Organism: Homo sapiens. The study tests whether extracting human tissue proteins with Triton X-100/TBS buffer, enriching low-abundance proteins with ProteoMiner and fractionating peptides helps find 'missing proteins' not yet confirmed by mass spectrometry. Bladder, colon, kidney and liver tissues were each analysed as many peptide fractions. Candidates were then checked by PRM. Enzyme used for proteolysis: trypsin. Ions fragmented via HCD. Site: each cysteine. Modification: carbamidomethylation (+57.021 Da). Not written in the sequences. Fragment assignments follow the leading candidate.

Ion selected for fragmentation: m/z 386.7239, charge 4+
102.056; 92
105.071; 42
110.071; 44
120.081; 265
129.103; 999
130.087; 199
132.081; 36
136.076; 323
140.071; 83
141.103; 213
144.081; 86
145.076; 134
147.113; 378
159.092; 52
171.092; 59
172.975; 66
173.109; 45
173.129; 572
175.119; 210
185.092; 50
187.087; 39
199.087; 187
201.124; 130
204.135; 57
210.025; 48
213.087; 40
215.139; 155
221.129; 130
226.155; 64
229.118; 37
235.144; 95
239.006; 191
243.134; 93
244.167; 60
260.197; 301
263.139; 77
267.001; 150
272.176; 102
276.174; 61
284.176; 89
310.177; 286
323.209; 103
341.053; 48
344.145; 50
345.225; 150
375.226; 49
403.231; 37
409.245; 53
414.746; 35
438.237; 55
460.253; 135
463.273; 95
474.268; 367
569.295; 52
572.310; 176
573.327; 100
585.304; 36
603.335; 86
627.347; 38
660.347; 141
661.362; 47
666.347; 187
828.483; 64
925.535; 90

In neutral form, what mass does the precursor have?
1542.866 Da, the result of (m/z minus 1.00728) times 4.

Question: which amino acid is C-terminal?
Lysine, i.e. K.

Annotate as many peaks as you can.
y1 = 147.11; y2 = 260.20; y3 = 375.23; y5 = 603.34; y7 = 828.48; y7++ = 414.75; y8 = 925.54; y8++ = 463.27; b2 = 243.13; b5++ = 310.18; y1-H2O = 129.10; y1-NH3 = 130.09; a2 = 215.14; internal-KPP = 323.21; internal-DID = 344.15; internal-PPKD = 438.24; internal-PKDID = 569.30; internal-PPKDID = 666.35; imm. E = 102.06; imm. F = 120.08

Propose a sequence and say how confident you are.
LETFKPPKDIDLK [high]